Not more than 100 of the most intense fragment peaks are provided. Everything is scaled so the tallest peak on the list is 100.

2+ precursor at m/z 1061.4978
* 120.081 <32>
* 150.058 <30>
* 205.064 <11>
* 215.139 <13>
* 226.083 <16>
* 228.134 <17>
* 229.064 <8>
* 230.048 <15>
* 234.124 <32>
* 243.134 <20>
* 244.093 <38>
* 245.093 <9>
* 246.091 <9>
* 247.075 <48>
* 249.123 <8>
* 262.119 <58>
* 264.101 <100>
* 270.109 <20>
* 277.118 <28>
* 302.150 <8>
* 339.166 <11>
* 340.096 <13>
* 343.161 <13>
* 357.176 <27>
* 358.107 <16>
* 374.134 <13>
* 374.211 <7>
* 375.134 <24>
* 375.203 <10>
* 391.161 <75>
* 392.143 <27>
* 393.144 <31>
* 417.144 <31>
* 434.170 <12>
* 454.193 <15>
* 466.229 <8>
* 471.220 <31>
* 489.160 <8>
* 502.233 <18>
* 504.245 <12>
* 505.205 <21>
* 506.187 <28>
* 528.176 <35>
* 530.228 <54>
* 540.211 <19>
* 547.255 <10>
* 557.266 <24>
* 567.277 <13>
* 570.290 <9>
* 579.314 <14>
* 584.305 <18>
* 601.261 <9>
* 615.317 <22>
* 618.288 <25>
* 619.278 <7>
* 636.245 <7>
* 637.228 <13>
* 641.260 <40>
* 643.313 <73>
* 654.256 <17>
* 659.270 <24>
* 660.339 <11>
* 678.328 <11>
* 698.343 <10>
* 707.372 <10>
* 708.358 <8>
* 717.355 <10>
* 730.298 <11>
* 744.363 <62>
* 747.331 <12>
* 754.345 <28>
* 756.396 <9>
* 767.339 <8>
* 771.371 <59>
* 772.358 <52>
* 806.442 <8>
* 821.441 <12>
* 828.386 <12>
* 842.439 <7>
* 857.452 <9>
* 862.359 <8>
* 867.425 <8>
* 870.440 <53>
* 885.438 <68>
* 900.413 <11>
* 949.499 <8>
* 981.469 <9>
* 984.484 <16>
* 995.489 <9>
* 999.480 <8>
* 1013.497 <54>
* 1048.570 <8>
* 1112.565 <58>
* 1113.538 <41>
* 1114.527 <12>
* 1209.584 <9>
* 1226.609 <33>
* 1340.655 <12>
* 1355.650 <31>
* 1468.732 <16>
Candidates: {"IEPGDM(+15.99)LLQVNEINFENM": 0.85, "IEP(+15.99)GDMLLQVNEINFENM": 0.10}
The peaks do not settle the modification site.
Elemental formula: C91H144N22O32S2; Theoretical neutral mass: 2120.9758 Da; Mass error: +2.5 ppm; Share of listed intensity explained: 58%; Protein: Segment polarity protein dishevelled homolog DVL-3 (DVL3, Q92997); Precursor neutral mass: 2120.981 Da; Termini: one end was not made by the enzyme
Annotation, taking the likeliest candidate: {"immonium F": 120.08, "y1": 150.06, "a2": 215.14, "b2": 243.13, "y2-H2O": 246.09, "y2-NH3": 247.08, "y2": 264.10, "internal PGD": 270.11, "internal NEI-H2O": 339.17, "internal VNE": 343.16, "internal NEI": 357.18, "internal M(+15.99)LL": 374.21, "y3-H2O": 375.13, "internal INF": 375.20, "internal NFE": 391.16, "y3": 393.14, "internal PGDM(+15.99)": 417.14, "internal QVNE": 471.22, "internal EINF": 504.25, "internal NFEN": 505.21, "internal PGDM(+15.99)L": 530.23, "y4": 540.21, "y5-H2O": 636.25, "y5-NH3": 637.23, "b6-H2O": 641.26, "internal PGDM(+15.99)LL": 643.31, "y5": 654.26, "b6": 659.27, "b7-CH4SO": 708.36, "a7": 744.36, "b7-H2O": 754.35, "y6": 767.34, "b7": 772.36, "b8-CH4SO": 821.44, "b8-H2O": 867.43, "b8": 885.44, "b9-CH4SO": 949.50, "b9-H2O": 995.49, "b9": 1013.50, "b10-CH4SO": 1048.57, "b10": 1112.57, "b11-NH3": 1209.58, "b11": 1226.61, "b12": 1355.65, "b13": 1468.73}

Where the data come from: The sample derives from Homo sapiens. Sample details: strain: HEK293; material: immunoprecipitated FLAG-DVL3 gel band from cells; genotype: FLAG-DVL3 overexpression; extract: in-gel trypsin/chymotrypsin digest, unenriched; method: nanoLC-MS/MS DDA HCD, 65 min gradient. enzyme=trypsin. Frag. method: HCD.